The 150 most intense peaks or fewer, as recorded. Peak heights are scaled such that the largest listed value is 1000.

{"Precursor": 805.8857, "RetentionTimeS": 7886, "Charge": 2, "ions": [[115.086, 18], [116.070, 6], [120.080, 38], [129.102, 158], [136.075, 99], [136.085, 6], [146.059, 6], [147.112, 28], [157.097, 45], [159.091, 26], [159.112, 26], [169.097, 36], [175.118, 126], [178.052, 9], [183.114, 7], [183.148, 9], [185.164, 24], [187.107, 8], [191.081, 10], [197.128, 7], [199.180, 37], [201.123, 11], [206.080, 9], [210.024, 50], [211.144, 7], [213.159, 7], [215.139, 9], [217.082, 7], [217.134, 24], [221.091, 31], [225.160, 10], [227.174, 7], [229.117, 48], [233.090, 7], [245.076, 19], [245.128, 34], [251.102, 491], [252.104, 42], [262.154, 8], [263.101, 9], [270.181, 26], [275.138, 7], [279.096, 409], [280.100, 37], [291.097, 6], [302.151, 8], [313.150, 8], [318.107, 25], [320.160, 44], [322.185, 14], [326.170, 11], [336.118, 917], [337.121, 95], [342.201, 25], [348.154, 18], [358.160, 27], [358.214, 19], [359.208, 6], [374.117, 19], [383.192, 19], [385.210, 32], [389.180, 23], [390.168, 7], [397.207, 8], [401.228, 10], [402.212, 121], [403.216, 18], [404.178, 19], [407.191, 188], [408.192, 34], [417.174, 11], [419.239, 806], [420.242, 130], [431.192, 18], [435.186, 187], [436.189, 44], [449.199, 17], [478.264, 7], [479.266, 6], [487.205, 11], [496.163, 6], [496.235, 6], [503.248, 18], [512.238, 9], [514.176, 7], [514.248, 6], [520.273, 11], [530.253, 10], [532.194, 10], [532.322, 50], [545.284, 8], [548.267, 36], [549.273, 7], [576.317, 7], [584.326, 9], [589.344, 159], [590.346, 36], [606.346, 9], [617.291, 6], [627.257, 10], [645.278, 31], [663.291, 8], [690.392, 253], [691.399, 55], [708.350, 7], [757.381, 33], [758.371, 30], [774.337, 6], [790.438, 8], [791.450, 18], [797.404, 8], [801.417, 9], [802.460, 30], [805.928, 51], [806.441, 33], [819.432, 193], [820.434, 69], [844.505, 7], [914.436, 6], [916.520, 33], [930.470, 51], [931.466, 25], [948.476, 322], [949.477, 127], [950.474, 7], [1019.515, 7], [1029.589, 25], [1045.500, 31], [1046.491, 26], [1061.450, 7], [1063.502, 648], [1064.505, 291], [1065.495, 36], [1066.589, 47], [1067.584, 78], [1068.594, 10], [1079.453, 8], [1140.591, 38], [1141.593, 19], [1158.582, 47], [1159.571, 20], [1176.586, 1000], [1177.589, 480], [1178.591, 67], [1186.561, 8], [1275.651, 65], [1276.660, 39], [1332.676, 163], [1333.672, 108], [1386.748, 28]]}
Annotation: y1 +R 175.118, y2 +F 322.185, y3 +P 419.239, y4 +I 532.322, y5 +G 589.344, y6 +T 690.392, y7 +E 819.432, y8 +E 948.476, y9 +D 1063.502, y10 +L 1176.586, y11 +V 1275.651, y12 +G 1332.676, b2 +DY 279.096, b3 +G 336.118, b4 +V 435.186, b5 +L 548.267, b6 +D 663.291, b10 1079.453, y3-H2O 401.228, y3-NH3 402.212, y7-H2O 801.417, y8-H2O 930.470, y9-H2O 1045.500, y10-H2O 1158.582, b3-H2O 318.107, b4-H2O 417.174, b5-H2O 530.253, a2 251.102, a4 407.191, a5 520.273, int GV-CO 129.102, int GV 157.097, int IP-CO 183.148, int VL-CO 185.164, int LD-CO 201.123, int IP 211.144, int VL 213.159, int DE-CO 217.082, int PF-CO 217.134, int YG 221.091, int LD 229.117, int DE 245.076, int PF 245.128, int GVL 270.181, int YGV 320.160, int LDE 358.160, int IPF 358.214, int DEE 374.117, int LDEE 487.205, F immonium 120.080, Y immonium 136.075, a2 isotope 252.104, b2 isotope 280.100, b3 isotope 337.121, y3-NH3 isotope 403.216, a4 isotope 408.192, y3 isotope 420.242, b4 isotope 436.189, b5 isotope 549.273, y5 isotope 590.346, y6 isotope 691.399, y7 isotope 820.434, y8-H2O isotope 931.466, y8 isotope 949.477, y8 2nd isotope 950.474, y9 isotope 1064.505, y10 isotope 1177.589, y10 2nd isotope 1178.591, y11 isotope 1276.660, y12 isotope 1333.672
Likeliest peptide: DYGVLDEETGIPFR (confidence 0.99)
PTMs: none; Calculated monoisotopic mass: 1609.7624 Da; Error: -3.4 ppm; Bonds covered: 12 of 13; Measured neutral mass: 1609.757 Da

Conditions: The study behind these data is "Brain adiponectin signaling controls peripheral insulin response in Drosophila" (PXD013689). The sample derives from Drosophila melanogaster. Anti-Myc µMACS immunoprecipitation from whole larval lysate, SDS elution, trypsin digestion, nanoLC-MS/MS on EASY-nLC 1000 with Q Exactive Plus; Mascot/Proline identification, spectral-count quantification with an edgeR negative-binomial test. Experimental condition: material: whole larvae lysate; extract: anti-Myc immunoprecipitation. Proteins were cut into peptides with trypsin.